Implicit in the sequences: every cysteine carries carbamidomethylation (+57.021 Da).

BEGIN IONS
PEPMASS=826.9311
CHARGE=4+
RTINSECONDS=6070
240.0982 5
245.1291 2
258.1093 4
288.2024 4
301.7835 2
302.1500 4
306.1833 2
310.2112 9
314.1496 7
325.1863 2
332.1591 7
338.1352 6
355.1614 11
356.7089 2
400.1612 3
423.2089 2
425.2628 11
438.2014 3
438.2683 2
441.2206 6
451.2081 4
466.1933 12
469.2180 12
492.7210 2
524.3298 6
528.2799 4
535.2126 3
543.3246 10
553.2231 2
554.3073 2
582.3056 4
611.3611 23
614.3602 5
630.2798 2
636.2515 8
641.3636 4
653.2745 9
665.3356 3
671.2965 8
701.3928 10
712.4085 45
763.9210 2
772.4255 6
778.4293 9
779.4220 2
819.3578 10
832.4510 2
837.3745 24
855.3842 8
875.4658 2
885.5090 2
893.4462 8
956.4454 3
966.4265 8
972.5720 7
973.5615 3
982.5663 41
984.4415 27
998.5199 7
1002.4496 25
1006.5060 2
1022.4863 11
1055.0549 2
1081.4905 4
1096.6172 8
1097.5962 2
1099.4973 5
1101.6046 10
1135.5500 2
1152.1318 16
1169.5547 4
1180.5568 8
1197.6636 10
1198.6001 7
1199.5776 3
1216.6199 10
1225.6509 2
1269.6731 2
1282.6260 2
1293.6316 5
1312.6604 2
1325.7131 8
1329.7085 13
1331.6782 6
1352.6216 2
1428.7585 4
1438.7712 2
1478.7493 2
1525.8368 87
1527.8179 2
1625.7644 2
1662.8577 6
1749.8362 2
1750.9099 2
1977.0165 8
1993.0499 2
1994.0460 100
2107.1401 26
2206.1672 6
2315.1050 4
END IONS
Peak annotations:
m/z 240.10: internal EQ-H2O
m/z 245.13: internal FP
m/z 258.11: internal EQ
m/z 288.20: y2
m/z 306.18: y5++
m/z 310.21: internal PVL
m/z 314.15: internal PSF-H2O
m/z 332.16: internal PSF
m/z 338.14: b3-NH3
m/z 355.16: b3
m/z 356.71: y6++
m/z 425.26: y3
m/z 466.19: b4-NH3
m/z 469.22: internal PFSH
m/z 524.33: y4
m/z 528.28: internal PSFPV
m/z 553.22: b5-NH3
m/z 611.36: y5
m/z 641.36: internal PSFPVL
m/z 665.34: internal PFSHPV
m/z 671.30: b6
m/z 712.41: y6
m/z 837.37: b8-H2O
m/z 855.38: b8
m/z 875.47: y15++
m/z 972.57: y8
m/z 984.44: b9-H2O
m/z 1002.45: b9
m/z 1006.51: b27+++
m/z 1081.49: b10-H2O
m/z 1099.50: b10
m/z 1101.60: y9
m/z 1152.13: y20++
m/z 1180.56: b11-H2O
m/z 1198.60: y10-H2O
m/z 1216.62: y10
m/z 1225.65: y21++
m/z 1293.63: b12-H2O
m/z 1329.71: y11
m/z 1525.84: y13
m/z 1625.76: b15-NH3
m/z 1977.02: y17-NH3
m/z 1994.05: y17
m/z 2107.14: y18
m/z 2206.17: y19
m/z 2315.11: b21-H2O
Rank 1: QPEQSTPSFPVLPFSHPVLDEFLTSVHLR - 0.99
Formula: C153H230N38O44
Matched intensity: 69%
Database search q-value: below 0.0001
Species: Sordaria macrospora
Stretches of unproven order: Q1-E3, Q4-T6, P7-S8, P13-F14, S15-H16, P17-V18, F22-L23, L28-R29

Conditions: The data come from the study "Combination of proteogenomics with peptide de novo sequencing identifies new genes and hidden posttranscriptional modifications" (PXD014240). Taxonomy: Sordaria macrospora. Cleaved with trypsin.